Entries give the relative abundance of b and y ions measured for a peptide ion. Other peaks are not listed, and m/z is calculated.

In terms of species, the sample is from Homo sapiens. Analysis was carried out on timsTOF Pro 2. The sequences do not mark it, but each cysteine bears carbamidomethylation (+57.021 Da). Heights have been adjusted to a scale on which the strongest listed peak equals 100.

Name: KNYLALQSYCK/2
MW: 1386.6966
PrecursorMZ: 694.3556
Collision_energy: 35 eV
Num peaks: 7
307.143 59 y_2
406.208 68 b_3
557.239 19 y_4
685.297 100 y_5
869.419 100 y_7
982.503 17 y_8
1145.566 83 y_9

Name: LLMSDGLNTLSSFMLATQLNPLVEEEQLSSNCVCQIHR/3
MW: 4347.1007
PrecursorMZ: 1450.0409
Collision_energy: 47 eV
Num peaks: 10
560.275 18 b_5
944.917 38 y_15^2
945.471 40 b_9
1099.520 78 y_18^2
1156.542 15 y_19^2
1213.084 68 y_20^2
1232.619 35 b_12
1277.113 83 y_21^2
1419.697 69 y_24^2
1485.218 100 y_25^2

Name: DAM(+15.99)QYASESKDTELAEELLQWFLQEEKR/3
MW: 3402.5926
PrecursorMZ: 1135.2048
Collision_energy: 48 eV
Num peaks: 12
334.107 56 b_3
432.257 48 y_3
462.165 23 b_4
568.298 64 y_8^2
632.328 12 y_9^2
893.378 100 b_16^2
949.510 47 y_7
957.899 57 b_17^2
1135.589 38 y_8
1263.648 12 y_9
1422.158 24 b_24^2
1471.724 11 y_24^2

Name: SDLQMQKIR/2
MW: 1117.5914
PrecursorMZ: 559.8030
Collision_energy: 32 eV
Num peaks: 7
316.150 64 b_3
416.298 20 y_3
444.209 44 b_4
544.357 100 y_4
675.397 40 y_5
803.456 98 y_6
916.540 52 y_7

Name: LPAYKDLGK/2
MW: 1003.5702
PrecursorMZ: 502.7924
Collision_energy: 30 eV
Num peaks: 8
317.218 63 y_3
432.245 100 y_4
560.340 14 y_5
573.340 30 b_5
688.366 70 b_6
723.404 34 y_6
794.441 14 y_7
891.493 41 y_8

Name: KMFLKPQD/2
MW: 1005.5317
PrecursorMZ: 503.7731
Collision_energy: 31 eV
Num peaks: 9
260.143 45 b_2
262.103 51 y_2
359.156 100 y_3
407.211 54 b_3
487.251 73 y_4
520.295 94 b_4
600.335 49 y_5
648.390 20 b_5
747.404 32 y_6